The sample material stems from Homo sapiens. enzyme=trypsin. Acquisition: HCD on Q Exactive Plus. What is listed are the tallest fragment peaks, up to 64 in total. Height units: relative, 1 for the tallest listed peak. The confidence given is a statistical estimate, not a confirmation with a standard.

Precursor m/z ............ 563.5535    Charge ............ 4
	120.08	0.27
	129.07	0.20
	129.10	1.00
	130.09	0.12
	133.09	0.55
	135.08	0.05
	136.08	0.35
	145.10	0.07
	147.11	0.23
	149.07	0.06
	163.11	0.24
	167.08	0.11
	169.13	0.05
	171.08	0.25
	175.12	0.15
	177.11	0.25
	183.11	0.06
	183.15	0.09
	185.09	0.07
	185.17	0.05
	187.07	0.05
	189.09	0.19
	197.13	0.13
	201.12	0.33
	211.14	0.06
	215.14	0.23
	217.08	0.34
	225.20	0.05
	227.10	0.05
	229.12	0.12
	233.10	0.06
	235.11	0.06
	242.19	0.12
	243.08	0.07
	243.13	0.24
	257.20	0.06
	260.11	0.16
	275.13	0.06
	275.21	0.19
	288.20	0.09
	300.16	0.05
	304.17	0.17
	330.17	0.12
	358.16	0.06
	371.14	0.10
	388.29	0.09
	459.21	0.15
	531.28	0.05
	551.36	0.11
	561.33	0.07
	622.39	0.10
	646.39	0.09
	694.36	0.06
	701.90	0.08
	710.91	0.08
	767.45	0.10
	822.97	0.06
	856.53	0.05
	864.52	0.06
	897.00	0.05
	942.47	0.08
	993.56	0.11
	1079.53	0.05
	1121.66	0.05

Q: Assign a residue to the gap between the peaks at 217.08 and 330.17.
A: The separation is 113.09, consistent with leucine or isoleucine (L/I) at residue mass 113.08.

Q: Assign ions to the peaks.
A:
| m/z | ion |
|---|---|
| 147.11 | y1 |
| 275.21 | y2 |
| 388.29 | y3 |
| 551.36 | y4 |
| 622.39 | y5 |
| 864.52 | y7 |
| 993.56 | y8 |
| 1121.66 | y9 |
| 561.33 | y9 2+ |
| 646.39 | y11 2+ |
| 710.91 | y12 2+ |
| 767.45 | y13 2+ |
| 897.00 | y15 2+ |
| 217.08 | b2 |
| 330.17 | b3 |
| 459.21 | b4 |
| 129.10 | y1-H2O |
| 130.09 | y1-NH3 |
| 257.20 | y2-H2O |
| 701.90 | y12-H2O 2+ |
| 822.97 | y14-NH3 2+ |
| 189.09 | a2 |
| 300.16 | internal IEG |
| 358.16 | internal DLE |
| 136.08 | imm Y |

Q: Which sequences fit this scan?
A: TDLEMQIEGLKEELAYLKK
Posterior probability: 0.99
Runners-up: -